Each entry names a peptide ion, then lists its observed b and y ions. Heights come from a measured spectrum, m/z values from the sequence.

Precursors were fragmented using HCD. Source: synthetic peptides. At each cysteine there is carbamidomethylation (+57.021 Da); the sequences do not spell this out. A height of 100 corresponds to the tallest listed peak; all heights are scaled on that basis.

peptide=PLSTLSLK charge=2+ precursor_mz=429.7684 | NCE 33
• 147.113 → 40 (y1),
• 211.144 → 23 (b2),
• 260.197 → 16 (y2),
• 298.176 → 7 (b3),
• 347.229 → 26 (y3),
• 399.224 → 3 (b4),
• 460.313 → 10 (y4),
• 512.308 → 2 (b5),
• 561.361 → 13 (y5),
• 599.340 → 2 (b6),
• 648.393 → 100 (y6),
• 761.477 → 62 (y7)

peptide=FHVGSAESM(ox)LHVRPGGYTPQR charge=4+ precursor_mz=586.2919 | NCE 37
• 175.119 → 17 (y1),
• 200.619 → 2 (y3^2),
• 285.135 → 100 (b2),
• 384.203 → 22 (b3),
• 400.230 → 10 (y3),
• 423.227 → 13 (y11^3),
• 501.278 → 2 (y4),
• 509.933 → 1 (y13^3),
• 516.273 → 17 (y9^2),
• 538.944 → 3 (y14^3),
• 565.807 → 41 (y10^2),
• 599.294 → 2 (b6),
• 605.637 → 4 (y16^3),
• 634.336 → 64 (y11^2),
• 634.648 → 2 (y17^3),
• 648.312 → 4 (b18^3),
• 653.655 → 6 (y18^3),
• 686.678 → 2 (y19^3),
• 690.878 → 40 (y12^2),
• 723.350 → 2 (b20^3),
• 728.336 → 5 (b7),
• 764.396 → 5 (y13^2),
• 778.384 → 2 (y7),
• 807.912 → 23 (y14^2),
• 815.368 → 3 (b8),
• 872.433 → 15 (y15^2),
• 875.437 → 21 (y8),
• 907.952 → 8 (y16^2),
• 979.979 → 8 (y18^2)

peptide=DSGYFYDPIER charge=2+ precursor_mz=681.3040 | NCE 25
• 175.119 → 5 (y1),
• 203.066 → 8 (b2),
• 260.088 → 22 (b3),
• 304.162 → 3 (y2),
• 423.151 → 26 (b4),
• 470.232 → 5 (y7^2),
• 514.298 → 55 (y4),
• 551.764 → 4 (y8^2),
• 570.219 → 13 (b5),
• 629.325 → 35 (y5),
• 733.283 → 4 (b6),
• 792.389 → 80 (y6),
• 848.310 → 2 (b7),
• 939.457 → 100 (y7),
• 1102.520 → 7 (y8),
• 1159.542 → 9 (y9)

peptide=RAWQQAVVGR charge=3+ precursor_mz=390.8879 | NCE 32
• 175.119 → 68 (y1),
• 207.616 → 4 (b3^2),
• 215.642 → 2 (y4^2),
• 228.146 → 23 (b2),
• 232.140 → 36 (y2),
• 271.645 → 20 (b4^2),
• 315.190 → 17 (y6^2),
• 331.209 → 100 (y3),
• 335.675 → 7 (b5^2),
• 371.193 → 2 (b6^2),
• 379.219 → 11 (y7^2),
• 414.225 → 52 (b3),
• 430.277 → 97 (y4),
• 472.259 → 11 (y8^2),
• 501.314 → 71 (y5),
• 542.283 → 69 (b4),
• 629.373 → 37 (y6),
• 670.342 → 28 (b5),
• 741.379 → 13 (b6),
• 757.432 → 9 (y7)

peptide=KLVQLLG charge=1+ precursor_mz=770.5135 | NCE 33
• 189.123 → 14 (y2),
• 242.186 → 19 (b2),
• 302.207 → 10 (y3),
• 341.255 → 41 (b3),
• 430.266 → 17 (y4),
• 469.313 → 33 (b4),
• 582.397 → 100 (b5),
• 695.481 → 87 (b6)

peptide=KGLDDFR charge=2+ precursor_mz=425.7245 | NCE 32
• 175.119 → 10 (y1),
• 186.124 → 3 (b2),
• 299.208 → 3 (b3),
• 322.187 → 100 (y2),
• 414.235 → 2 (b4),
• 437.214 → 13 (y3),
• 529.262 → 9 (b5),
• 552.241 → 10 (y4),
• 665.325 → 14 (y5),
• 722.347 → 90 (y6)

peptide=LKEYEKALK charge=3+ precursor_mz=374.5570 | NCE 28
• 147.113 → 70 (y1),
• 166.121 → 2 (y3^2),
• 230.168 → 7 (y4^2),
• 242.186 → 20 (b2),
• 260.197 → 28 (y2),
• 294.689 → 2 (y5^2),
• 331.234 → 46 (y3),
• 371.229 → 11 (b3),
• 376.221 → 17 (y6^2),
• 396.219 → 1 (b6^2),
• 431.737 → 95 (b7^2),
• 440.742 → 25 (y7^2),
• 459.329 → 24 (y4),
• 488.279 → 6 (b8^2),
• 504.790 → 100 (y8^2),
• 534.292 → 3 (b4),
• 588.372 → 16 (y5),
• 663.335 → 3 (b5),
• 751.435 → 24 (y6),
• 791.430 → 2 (b6),
• 862.467 → 15 (b7),
• 880.477 → 25 (y7)

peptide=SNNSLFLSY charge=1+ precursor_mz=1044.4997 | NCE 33
• 182.081 → 13 (y1),
• 202.082 → 96 (b2),
• 269.113 → 50 (y2),
• 316.125 → 65 (b3),
• 382.197 → 9 (y3),
• 403.157 → 100 (b4),
• 516.241 → 40 (b5),
• 529.266 → 3 (y4),
• 642.350 → 1 (y5),
• 663.310 → 28 (b6),
• 776.394 → 6 (b7),
• 863.426 → 3 (b8)

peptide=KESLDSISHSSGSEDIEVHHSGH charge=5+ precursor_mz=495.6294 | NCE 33
• 156.077 → 100 (y1),
• 173.092 → 2 (b3^2),
• 213.098 → 13 (y2),
• 219.098 → 2 (y4^2),
• 258.145 → 18 (b2),
• 287.148 → 2 (b5^2),
• 287.628 → 28 (y5^2),
• 300.130 → 22 (y3),
• 305.819 → 4 (y8^3),
• 337.162 → 21 (y6^2),
• 344.162 → 2 (y9^3),
• 345.177 → 18 (b3),
• 401.683 → 39 (y7^2),
• 437.189 → 37 (y4),
• 458.225 → 25 (y8^2),
• 499.251 → 9 (b9^2),
• 515.739 → 47 (y9^2),
• 538.901 → 2 (y15^3),
• 542.767 → 8 (b10^2),
• 558.260 → 2 (b16^3),
• 567.912 → 11 (y16^3),
• 573.288 → 16 (b5),
• 574.248 → 24 (y5),
• 580.260 → 9 (y10^2),
• 586.283 → 4 (b11^2),
• 614.794 → 14 (b12^2),
• 634.297 → 3 (b18^3),
• 634.617 → 3 (y18^3),
• 658.310 → 11 (b13^2),
• 660.320 → 10 (b6),
• 673.316 → 16 (y6),
• 695.803 → 3 (y13^2),
• 722.831 → 4 (b14^2),
• 780.345 → 8 (b15^2),
• 802.359 → 10 (y7),
• 860.436 → 4 (b8)

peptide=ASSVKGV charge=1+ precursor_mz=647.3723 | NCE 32
• 159.076 → 5 (b2),
• 246.108 → 21 (b3),
• 303.203 → 100 (y3),
• 345.177 → 25 (b4),
• 402.271 → 10 (y4),
• 473.272 → 7 (b5),
• 489.303 → 8 (y5),
• 530.293 → 28 (b6),
• 576.335 → 5 (y6)